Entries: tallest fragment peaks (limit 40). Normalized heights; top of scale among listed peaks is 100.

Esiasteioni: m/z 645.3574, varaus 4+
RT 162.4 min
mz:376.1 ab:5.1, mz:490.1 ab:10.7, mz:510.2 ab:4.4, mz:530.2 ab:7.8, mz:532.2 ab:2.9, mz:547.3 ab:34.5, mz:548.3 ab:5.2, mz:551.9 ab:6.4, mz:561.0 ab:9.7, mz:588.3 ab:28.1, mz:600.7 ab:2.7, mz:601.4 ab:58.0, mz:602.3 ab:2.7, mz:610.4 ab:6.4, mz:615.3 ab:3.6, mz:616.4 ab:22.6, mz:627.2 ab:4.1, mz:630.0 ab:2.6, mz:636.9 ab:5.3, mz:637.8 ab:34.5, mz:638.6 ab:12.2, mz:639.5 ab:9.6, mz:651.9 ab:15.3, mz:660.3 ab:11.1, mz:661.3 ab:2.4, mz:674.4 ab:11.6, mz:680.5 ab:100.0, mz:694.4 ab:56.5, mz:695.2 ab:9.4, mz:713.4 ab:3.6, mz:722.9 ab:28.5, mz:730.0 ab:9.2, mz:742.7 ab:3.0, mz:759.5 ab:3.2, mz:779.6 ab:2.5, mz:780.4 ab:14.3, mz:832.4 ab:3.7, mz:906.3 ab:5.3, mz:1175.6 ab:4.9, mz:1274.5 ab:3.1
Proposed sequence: [TMT6plex]-DALYDVITVGAPAAHFQGFK[TMT6plex] 0.90
PTMs: a TMT 6/10/11-plex tag on the N-terminus and a TMT 6/10/11-plex tag on K20
Formula: C115[13C]8H186N26[15N]2O32
Bonds covered: 8 of 19
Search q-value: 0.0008
From protein: Inositol polyphosphate 4-phosphatase type II (INPP4B, O15327)
Position in protein: 358-377
Taxon: Homo sapiens
Observed mass: 2577.400 Da
Peak assignments: y(1) (376.1), y(9)²⁺ (616.4), y(10)²⁺ (651.9), y(11)²⁺ (680.5), y(12)²⁺ (730.0), y(13)²⁺ (780.4), b(6) (906.3), b(8)²⁺ (561.0), b(12)²⁺ (722.9), b(11)²⁺ or b(4)-H2O (674.4)

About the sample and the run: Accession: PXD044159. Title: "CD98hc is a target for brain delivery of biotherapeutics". Species sampled: Homo sapiens. Proteins were subjected to digestion with trypsin. Spectra from Orbitrap Fusion, fragmentation method CID. Fragment masses are of low resolution, good to about 0.5 m/z.